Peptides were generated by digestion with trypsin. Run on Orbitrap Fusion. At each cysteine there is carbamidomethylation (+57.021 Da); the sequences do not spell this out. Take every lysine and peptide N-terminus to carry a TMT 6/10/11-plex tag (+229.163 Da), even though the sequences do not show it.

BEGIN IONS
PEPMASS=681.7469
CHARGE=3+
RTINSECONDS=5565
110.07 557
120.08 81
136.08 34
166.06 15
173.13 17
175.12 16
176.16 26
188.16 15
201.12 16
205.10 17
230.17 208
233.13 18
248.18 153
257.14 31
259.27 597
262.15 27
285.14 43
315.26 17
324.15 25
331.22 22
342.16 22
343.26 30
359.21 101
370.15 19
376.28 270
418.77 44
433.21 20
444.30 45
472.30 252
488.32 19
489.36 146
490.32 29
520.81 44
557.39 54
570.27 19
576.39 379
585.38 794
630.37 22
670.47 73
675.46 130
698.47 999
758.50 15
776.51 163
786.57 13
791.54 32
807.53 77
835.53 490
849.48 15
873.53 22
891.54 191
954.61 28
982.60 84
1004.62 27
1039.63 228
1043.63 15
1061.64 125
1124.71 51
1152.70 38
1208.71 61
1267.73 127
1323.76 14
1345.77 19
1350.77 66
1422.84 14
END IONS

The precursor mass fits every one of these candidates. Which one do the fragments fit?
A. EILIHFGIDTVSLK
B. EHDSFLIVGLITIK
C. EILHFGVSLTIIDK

A

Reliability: 99%
Peak annotations: {"376.28": "y1", "489.36": "y2", "576.39": "y3", "675.46": "y4", "776.51": "y5", "891.54": "y6", "1004.62": "y7", "1061.64": "y8", "1208.71": "y9", "1345.77": "y10", "359.21": "b1", "472.30": "b2", "585.38": "b3", "698.47": "b4", "835.53": "b5", "982.60": "b6", "1039.63": "b7", "1152.70": "b8", "1267.73": "b9", "758.50": "y5-H2O", "873.53": "y6-H2O", "1043.63": "y8-H2O", "1350.77": "b10-H2O", "331.22": "a1", "444.30": "a2", "557.39": "a3", "670.47": "a4", "807.53": "a5", "954.61": "a6", "1124.71": "a8", "173.13": "TV-CO internal", "201.12": "TV internal", "205.10": "FG internal", "257.14": "HF-CO internal", "285.14": "HF internal", "342.16": "HFG internal", "433.21": "FGID internal", "110.07": "immonium H", "120.08": "immonium F", "230.17": "cleaved tag"}